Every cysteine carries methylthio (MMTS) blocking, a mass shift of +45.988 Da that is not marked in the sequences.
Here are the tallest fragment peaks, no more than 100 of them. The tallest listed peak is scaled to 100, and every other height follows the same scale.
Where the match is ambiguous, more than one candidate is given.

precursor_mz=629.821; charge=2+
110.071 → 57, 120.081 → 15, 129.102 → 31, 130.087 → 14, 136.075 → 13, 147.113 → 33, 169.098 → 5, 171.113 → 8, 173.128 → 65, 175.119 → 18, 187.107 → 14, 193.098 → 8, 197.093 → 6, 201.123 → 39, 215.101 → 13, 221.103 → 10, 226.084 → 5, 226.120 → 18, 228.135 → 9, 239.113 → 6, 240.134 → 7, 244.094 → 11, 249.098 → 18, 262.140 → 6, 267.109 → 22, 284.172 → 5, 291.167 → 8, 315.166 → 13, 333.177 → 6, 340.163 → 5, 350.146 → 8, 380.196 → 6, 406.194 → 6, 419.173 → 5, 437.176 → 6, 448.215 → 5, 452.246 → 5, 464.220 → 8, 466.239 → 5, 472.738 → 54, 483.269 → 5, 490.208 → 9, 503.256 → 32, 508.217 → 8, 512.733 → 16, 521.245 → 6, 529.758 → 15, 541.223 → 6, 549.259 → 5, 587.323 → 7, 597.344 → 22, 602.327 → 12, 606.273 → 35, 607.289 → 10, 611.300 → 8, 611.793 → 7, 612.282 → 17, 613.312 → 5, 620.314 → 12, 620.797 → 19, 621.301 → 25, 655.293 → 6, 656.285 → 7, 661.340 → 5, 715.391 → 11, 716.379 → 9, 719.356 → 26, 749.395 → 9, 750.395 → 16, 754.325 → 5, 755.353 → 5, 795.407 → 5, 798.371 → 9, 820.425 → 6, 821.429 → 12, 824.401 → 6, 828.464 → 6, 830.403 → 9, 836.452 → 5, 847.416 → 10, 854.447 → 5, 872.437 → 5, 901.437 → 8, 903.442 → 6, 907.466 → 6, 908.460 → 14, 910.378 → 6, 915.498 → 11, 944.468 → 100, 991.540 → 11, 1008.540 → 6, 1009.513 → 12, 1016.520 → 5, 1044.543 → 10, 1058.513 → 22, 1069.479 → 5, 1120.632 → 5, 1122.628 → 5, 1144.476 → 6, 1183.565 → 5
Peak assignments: 147.113 = y1 | 262.140 = y2 | 333.177 = y3 | 606.273 = y6 | 719.356 = y7 | 847.416 = y8 | 944.468 = y9 | 472.738 = y9++ | 1058.513 = y10 | 529.758 = y10++ | 201.123 = b2 | 315.166 = b3 | 129.102 = y1-H2O | 130.087 = y1-NH3 | 464.220 = y9-NH3++ | 521.245 = y10-NH3++ | 173.128 = a2 | 621.301 = precursor-NH3++ | 340.163 = int(NPQ)
Best hit: SLNPQLGTDADK (99%)
Modifications: none | Chemical formula: C52H87N15O21 | Explained intensity: 40% | Precursor neutral mass: 1257.627 Da

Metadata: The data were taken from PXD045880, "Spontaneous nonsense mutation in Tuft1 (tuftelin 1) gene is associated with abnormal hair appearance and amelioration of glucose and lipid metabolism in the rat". The analysed material came from Rattus norvegicus. The sample: strain: BXH6 recombinant inbred; material: liver; genotype: wild type. Cleavage enzyme: trypsin. Instrument: Orbitrap Exploris 480 (fragmentation by HCD).